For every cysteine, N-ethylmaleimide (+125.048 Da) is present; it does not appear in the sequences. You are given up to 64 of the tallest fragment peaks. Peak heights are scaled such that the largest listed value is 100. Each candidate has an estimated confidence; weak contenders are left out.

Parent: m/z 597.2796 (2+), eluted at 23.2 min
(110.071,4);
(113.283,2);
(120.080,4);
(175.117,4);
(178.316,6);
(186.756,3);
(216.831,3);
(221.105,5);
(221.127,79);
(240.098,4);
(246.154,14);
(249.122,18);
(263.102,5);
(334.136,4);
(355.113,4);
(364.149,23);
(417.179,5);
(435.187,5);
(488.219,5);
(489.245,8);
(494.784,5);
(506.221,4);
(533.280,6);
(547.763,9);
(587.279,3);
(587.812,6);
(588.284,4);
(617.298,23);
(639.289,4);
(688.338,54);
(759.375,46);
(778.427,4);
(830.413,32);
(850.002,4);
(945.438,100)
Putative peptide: TFDAAAQQDAR - 99%
Modifications: none | Formula: C49H76N16O19 | Share of listed intensity explained: 85% | Bond coverage: 8 of 10 | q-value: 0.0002 | Neutral mass: 1192.545 Da | Residues the ladder does not order: T1-F2, Q8-D9
Peak annotations:
(110.071,4) [n/a];
(113.283,2) [n/a];
(120.080,4) [F immonium];
(175.117,4) [y1];
(178.316,6) [n/a];
(186.756,3) [n/a];
(216.831,3) [n/a];
(221.105,5) [n/a];
(221.127,79) [a2];
(240.098,4) [n/a];
(246.154,14) [y2];
(249.122,18) [b2];
(263.102,5) [internal FD];
(334.136,4) [n/a];
(355.113,4) [n/a];
(364.149,23) [b3];
(417.179,5) [b4-H2O];
(435.187,5) [b4];
(488.219,5) [b5-H2O];
(489.245,8) [y4];
(494.784,5) [n/a];
(506.221,4) [b5];
(533.280,6) [n/a];
(547.763,9) [n/a];
(587.279,3) [n/a];
(587.812,6) [n/a];
(588.284,4) [precursor-H2O²⁺];
(617.298,23) [y5];
(639.289,4) [n/a];
(688.338,54) [y6];
(759.375,46) [y7];
(778.427,4) [n/a];
(830.413,32) [y8];
(850.002,4) [n/a];
(945.438,100) [y9]

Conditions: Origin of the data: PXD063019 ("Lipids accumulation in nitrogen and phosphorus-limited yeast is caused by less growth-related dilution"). Organisms in this study: Yarrowia lipolytica and Rhodotorula toruloides. Sample conditions: strain: IFO0880; material: cells; method: label-free data-dependent acquisition, Orbitrap Fusion Lumos. Digestion protease: trypsin. Frag. method: HCD.